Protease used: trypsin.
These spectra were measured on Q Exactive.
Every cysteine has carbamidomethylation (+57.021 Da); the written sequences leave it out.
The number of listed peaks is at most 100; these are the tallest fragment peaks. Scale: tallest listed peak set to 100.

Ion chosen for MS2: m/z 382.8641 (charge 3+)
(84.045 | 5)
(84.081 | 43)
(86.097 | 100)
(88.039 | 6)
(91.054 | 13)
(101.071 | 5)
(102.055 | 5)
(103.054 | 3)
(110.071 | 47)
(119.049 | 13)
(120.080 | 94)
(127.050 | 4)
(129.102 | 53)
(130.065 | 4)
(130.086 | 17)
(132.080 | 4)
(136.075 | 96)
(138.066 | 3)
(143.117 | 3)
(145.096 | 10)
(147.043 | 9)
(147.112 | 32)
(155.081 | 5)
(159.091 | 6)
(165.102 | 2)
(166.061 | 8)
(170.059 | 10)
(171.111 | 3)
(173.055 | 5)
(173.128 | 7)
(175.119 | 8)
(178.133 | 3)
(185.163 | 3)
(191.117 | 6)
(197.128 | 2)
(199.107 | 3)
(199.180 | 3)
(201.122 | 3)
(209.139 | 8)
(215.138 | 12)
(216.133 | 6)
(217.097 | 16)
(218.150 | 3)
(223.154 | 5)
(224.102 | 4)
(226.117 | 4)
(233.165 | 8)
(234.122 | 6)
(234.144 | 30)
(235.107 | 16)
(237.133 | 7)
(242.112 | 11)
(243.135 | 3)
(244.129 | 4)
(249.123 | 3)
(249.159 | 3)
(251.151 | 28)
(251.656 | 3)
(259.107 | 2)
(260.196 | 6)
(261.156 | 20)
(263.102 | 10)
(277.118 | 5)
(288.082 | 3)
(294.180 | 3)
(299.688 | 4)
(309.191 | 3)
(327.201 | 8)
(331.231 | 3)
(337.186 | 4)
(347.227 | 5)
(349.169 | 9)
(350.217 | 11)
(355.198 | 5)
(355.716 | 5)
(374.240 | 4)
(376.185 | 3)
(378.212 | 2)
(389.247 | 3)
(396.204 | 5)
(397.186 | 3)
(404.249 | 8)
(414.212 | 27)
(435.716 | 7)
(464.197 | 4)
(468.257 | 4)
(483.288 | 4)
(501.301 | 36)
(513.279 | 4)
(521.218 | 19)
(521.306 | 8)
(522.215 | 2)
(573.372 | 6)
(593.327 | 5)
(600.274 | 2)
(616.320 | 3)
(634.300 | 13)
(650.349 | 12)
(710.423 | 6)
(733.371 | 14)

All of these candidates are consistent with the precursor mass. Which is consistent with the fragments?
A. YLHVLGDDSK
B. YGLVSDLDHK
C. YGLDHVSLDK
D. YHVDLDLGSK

Candidate A, YLHVLGDDSK.

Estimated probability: 99%
Labelled peaks: 86.097 -> imm(L/I), 136.075 -> imm(Y), 129.102 -> y1-18, 110.071 -> imm(H), 84.081 -> imm(K-17), 147.112 -> y1, 234.144 -> y2, 414.212 -> b3, 521.218 -> y5, 130.086 -> y1-17, 733.371 -> y7, 634.300 -> y6, 350.217 -> int LHV, 349.169 -> y3, 435.716 -> y8^2, 88.039 -> imm(D), 216.133 -> y2-18, 396.204 -> b3-18, 513.279 -> b4, 464.197 -> y4, 249.159 -> a2, 288.082 -> int GDD